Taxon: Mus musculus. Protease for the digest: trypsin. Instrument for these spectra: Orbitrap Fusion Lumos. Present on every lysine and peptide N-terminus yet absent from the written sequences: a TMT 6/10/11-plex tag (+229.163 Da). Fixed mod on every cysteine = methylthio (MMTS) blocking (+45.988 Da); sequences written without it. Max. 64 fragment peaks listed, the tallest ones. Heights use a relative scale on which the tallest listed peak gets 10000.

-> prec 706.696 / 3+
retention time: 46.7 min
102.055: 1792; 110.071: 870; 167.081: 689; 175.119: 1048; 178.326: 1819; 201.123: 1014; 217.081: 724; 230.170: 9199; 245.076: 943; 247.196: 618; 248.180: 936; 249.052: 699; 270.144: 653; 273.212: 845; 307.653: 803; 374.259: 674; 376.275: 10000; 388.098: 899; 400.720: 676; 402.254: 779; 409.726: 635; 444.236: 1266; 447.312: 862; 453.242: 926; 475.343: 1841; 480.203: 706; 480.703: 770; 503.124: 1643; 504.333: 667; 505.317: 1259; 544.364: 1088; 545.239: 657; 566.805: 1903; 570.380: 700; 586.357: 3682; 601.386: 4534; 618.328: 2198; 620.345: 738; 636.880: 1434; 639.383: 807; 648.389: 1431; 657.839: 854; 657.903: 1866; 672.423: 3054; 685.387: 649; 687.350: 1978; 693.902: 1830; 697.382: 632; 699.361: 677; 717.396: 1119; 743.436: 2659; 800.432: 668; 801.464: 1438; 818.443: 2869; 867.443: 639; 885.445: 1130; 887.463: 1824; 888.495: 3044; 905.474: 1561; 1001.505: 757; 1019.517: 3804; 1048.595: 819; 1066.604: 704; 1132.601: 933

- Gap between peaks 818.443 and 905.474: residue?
  A residue mass of 87.032, that of serine (S), matches the observed gap of 87.031.

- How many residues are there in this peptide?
  The peptide has 16 residues.

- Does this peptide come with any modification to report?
  Yes, modified as follows: phosphorylation on S14.

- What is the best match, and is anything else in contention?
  {"TASESISNLSEAGS(ph)VK": "secure"}

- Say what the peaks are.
  376.275 is y1 | 475.343 is y2 | 699.361 is y4 | 402.254 is b2 | 618.328 is b4 | 818.443 is b6 | 905.474 is b7 | 1019.517 is b8 | 1132.601 is b9 | 544.364 is y3-H3PO4 | 601.386 is y4-H3PO4 | 672.423 is y5-H3PO4 | 801.464 is y6-H3PO4 | 888.495 is y7-H3PO4 | 687.350 is b5-H2O | 800.432 is b6-H2O | 887.463 is b7-H2O | 1001.505 is b8-H2O | 374.259 is a2 | 201.123 is SI internal | 217.081 is SE internal | 102.055 is immonium E | 230.170 is intact tag